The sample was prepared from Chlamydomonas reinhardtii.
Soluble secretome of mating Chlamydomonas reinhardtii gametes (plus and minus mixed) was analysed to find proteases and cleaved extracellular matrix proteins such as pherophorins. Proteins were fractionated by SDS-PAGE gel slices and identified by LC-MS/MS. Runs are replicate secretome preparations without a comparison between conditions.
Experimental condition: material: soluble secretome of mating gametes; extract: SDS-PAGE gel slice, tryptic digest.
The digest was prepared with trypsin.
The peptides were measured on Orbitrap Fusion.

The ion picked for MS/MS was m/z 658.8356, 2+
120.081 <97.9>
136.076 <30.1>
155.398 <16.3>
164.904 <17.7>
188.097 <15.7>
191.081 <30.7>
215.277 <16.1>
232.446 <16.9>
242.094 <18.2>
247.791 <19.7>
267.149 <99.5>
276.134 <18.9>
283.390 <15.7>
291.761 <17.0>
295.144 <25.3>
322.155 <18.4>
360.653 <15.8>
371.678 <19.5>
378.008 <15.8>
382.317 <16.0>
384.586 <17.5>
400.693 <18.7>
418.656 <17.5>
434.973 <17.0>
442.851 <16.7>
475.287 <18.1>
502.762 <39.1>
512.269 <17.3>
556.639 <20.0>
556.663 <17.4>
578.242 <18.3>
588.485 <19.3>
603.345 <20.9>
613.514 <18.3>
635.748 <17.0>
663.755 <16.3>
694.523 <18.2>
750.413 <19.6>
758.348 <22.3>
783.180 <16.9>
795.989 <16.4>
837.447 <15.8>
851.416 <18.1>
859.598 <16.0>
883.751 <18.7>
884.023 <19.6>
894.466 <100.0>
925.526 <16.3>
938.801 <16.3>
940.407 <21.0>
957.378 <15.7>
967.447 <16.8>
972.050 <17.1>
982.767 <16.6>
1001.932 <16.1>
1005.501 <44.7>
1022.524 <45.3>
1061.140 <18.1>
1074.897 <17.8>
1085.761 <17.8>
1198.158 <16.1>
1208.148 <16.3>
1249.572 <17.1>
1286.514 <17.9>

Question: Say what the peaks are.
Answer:
* 475.287 = y4
* 603.345 = y5
* 750.413 = y6
* 837.447 = y7
* 894.466 = y8
* 1022.524 = y9
* 295.144 = b2
* 1005.501 = y9-NH3
* 502.762 = y9-H2O++
* 267.149 = a2
* 120.081 = imm F

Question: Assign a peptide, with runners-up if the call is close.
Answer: FFQGSFQNLTK
Confidence: 99%
Other contenders: nothing close

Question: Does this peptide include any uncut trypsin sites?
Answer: Missed sites: 0.

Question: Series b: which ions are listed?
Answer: b2.